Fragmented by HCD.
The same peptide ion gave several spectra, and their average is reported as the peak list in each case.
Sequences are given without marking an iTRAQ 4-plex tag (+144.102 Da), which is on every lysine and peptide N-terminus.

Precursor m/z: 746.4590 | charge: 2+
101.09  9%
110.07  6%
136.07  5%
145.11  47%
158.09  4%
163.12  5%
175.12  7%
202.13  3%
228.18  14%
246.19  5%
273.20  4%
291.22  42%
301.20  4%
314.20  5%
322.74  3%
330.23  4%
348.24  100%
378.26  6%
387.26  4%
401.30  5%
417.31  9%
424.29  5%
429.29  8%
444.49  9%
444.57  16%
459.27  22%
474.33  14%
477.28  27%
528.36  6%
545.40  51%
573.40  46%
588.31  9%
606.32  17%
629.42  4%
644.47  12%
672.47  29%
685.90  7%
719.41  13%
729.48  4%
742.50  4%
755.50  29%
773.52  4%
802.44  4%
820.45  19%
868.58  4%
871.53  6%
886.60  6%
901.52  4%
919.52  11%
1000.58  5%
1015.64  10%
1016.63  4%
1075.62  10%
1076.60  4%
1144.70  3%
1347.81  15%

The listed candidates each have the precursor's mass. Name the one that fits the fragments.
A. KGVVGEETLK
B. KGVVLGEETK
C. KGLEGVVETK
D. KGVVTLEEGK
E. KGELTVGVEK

Option D. Matched fragment ions of the b and y series: 9 for A, 8 for B, 4 for C, 16 for D and 4 for E.

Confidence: almost certain
Fragment matches:
  145.11 tag ion
  273.20 y(1)-H2O
  291.22 y(1)
  314.20 VTL internal
  330.23 y(2)-H2O
  348.24 y(2)
  378.26 b(5)-H2O^2
  387.26 b(5)^2
  417.31 b(1)
  459.27 y(3)-H2O
  474.33 b(2)
  477.28 y(3)
  545.40 a(3)
  573.40 b(3)
  588.31 y(4)-H2O
  606.32 y(4)
  644.47 a(4)
  672.47 b(4)
  719.41 y(5)
  755.50 b(5)-H2O
  773.52 b(5)
  802.44 y(6)-H2O
  820.45 y(6)
  868.58 b(6)-H2O
  886.60 b(6)
  919.52 y(7)
  1000.58 y(8)-H2O
  1015.64 b(7)
  1075.62 y(9)
  1076.60 y(9) 13C